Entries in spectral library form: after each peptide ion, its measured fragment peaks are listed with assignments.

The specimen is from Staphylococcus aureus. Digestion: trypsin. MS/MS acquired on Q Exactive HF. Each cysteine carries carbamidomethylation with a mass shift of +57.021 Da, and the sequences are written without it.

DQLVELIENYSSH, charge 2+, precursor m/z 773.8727
110.072 263 imm H
120.081 228
129.066 135
129.103 187
130.086 76
133.061 302
136.076 461 imm Y
147.113 132
156.077 322 y1
175.119 129
183.113 89
185.165 111
197.129 63
201.123 174 internal VE-CO
211.108 63 internal VE-H2O
215.139 85 internal EL-CO
216.098 90 a2
225.099 76 y2-H2O
226.083 107 b2-H2O
227.066 152 b2-NH3
229.118 151 internal VE
240.098 166
243.110 130 y2
243.134 124 internal EL
244.093 999 b2
249.159 113
288.171 138
303.546 83
312.156 94
316.167 60
326.135 67
330.142 110 y3
342.204 67 internal LVE
357.177 343 b3
493.205 68 y4
605.326 64
607.246 105 y5
736.289 112 y6
745.361 130
849.373 70 y7
Assignment confidence: confident, 99%

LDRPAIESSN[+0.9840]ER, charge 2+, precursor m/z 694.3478
112.087 60 imm R-NH3
115.087 41
116.071 31
120.081 51
129.103 93
130.087 34
147.113 99
158.093 60 y1-NH3
169.097 35 internal PA
171.113 42
175.119 324 y1
221.129 31
269.125 38
270.109 33
276.167 456
286.151 43 y2-H2O
287.135 49 y2-NH3
288.119 51
294.182 127
300.156 46
304.162 999 y2
329.194 54
357.225 33 a3
373.184 45
383.192 43
385.220 133 b3
395.229 80
401.204 36 internal AIES
419.190 49 y3
580.289 100 y10++
593.254 34 y5
676.368 34
677.321 39
722.298 28 y6
795.436 52 b7
856.417 80
987.513 66
1003.470 112 y9
1012.543 58
1084.528 370 b10
Assignment confidence: confident, 99%